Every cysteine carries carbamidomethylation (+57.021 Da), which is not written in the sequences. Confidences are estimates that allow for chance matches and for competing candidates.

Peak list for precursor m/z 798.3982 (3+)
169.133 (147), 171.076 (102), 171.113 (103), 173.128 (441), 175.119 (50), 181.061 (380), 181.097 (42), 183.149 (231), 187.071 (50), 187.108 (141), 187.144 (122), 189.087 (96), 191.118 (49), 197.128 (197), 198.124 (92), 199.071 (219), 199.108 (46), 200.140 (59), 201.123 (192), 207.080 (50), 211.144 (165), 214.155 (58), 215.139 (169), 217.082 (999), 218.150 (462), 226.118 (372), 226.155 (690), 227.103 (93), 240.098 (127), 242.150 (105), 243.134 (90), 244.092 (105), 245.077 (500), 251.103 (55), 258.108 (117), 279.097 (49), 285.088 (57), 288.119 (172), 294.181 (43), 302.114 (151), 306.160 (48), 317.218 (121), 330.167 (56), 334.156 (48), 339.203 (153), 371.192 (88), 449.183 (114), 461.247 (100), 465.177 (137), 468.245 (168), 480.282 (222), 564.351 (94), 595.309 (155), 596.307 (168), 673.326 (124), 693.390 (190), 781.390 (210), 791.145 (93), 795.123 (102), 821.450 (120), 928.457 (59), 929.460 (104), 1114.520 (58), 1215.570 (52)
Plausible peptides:
1) DEPKPQLEQLTDAFWDYVAK: probable, 90%
Chemical formula: C110H161N25O35 | Error: +5.9 ppm | Intensity explained: 44% | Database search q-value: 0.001 | Cleavage: one end was not made by the enzyme
Matched peaks: 218.15 [y2] | 317.22 [y3] | 480.28 [y4] | 595.31 [y5] | 781.39 [y6] | 928.46 [y7] | 1114.52 [y9] | 1215.57 [y10] | 245.08 [b2] | 200.14 [y2-H2O] | 201.12 [y2-NH3] | 227.10 [b4-NH3²⁺] | 217.08 [a2] | 288.12 [int. TDA] | 330.17 [int. LTD] | 339.20 [int. PQL] | 371.19 [int. QLE] | 449.18 [int. FWD] | 465.18 [int. WDY] | 468.25 [int. PQLE] | 564.35 [int. PKPQL] | 596.31 [int. PQLEQ] | 693.39 [int. PKPQLE]

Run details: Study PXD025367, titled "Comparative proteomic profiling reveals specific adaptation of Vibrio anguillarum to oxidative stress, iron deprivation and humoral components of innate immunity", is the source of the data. The study examines how the fish pathogen Vibrio anguillarum adapts its proteome to conditions mimicking vibriosis: growth phase, oxidative stress, iron limitation and exposure to salmon serum (complement). Cell pellets and secretomes were profiled by label-free proteomics. The sample: organism: Vibrio anguillarum. Protease: trypsin. Spectra were recorded on Q Exactive using HCD fragmentation.